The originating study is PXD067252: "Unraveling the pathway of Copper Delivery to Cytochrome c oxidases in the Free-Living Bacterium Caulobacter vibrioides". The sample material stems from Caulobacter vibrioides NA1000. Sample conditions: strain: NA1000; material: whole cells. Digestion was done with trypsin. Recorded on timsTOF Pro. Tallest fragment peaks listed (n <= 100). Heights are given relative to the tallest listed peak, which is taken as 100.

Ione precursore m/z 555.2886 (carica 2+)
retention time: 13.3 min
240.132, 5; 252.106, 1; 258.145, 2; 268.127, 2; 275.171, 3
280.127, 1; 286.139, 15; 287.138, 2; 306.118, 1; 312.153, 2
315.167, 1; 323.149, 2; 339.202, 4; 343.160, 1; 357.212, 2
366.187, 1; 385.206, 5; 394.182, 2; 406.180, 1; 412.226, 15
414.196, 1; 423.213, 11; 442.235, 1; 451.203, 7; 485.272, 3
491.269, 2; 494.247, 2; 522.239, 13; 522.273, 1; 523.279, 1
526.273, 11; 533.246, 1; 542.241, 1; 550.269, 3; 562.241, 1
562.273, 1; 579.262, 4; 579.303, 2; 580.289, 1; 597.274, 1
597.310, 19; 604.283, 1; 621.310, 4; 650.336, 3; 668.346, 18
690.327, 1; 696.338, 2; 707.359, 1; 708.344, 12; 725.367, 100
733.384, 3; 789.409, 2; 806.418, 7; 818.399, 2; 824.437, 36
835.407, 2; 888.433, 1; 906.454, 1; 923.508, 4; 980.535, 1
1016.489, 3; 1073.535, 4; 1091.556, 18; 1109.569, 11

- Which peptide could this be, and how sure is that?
  EGVVGAANHAGK
Certainty: 99%

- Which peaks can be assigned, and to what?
  258.145  a3+
268.127  b3-H2O+
275.171  y3+
286.139  b3+
357.212  a4+
385.206  b4+
394.182  int(AANH)
412.226  y4+
526.273  y5+
580.289  y6-NH3+
597.310  y6+
668.346  y7+
708.344  y8-NH3+
725.367  y8+
824.437  y9+
835.407  b9+
888.433  b10-H2O+
923.508  y10+
980.535  y11+
1109.569  parent+

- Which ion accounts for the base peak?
  At m/z 725.367: y8+, corresponding to the last 8 residues (GAANHAGK), charge 1+.